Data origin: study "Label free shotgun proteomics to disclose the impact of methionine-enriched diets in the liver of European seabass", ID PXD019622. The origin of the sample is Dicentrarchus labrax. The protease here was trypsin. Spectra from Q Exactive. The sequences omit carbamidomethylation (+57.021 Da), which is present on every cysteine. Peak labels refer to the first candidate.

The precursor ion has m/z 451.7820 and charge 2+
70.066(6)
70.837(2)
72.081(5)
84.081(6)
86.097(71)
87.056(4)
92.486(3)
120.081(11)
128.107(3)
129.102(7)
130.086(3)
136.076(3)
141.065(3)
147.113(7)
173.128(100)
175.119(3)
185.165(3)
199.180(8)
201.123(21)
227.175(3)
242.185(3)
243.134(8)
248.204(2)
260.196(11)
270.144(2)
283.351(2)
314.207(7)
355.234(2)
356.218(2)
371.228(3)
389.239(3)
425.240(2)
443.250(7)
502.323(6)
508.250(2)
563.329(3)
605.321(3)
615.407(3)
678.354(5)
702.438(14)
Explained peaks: y1 (147.113), y2 (260.196), y3 (389.239), y4 (502.323), y5 (615.407), y6 (702.438), b2 (201.123), y1-18 (129.102), y1-17 (130.086), y2-18 (242.185), y3-18 (371.228), b3-18 (270.144), a2 (173.128), internal-LL-28 (199.180), internal-LL (227.175), internal-LE (243.134), internal-LSL (314.207), internal-LLE (356.218), internal-SLLE (443.250), imm K-17 (84.081), imm L/I (86.097)
Top candidate: SLSLLELK [very strong]
Modified residues: none
Explained intensity: 82%
Cleavages seen: 6 of 7
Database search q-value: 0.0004
From protein: Angiotensin-converting enzyme (ace, A0A8C4INC1)
Residues: 1325-1332
Taxon: Dicentrarchus labrax
Order taken from the database: S1-L2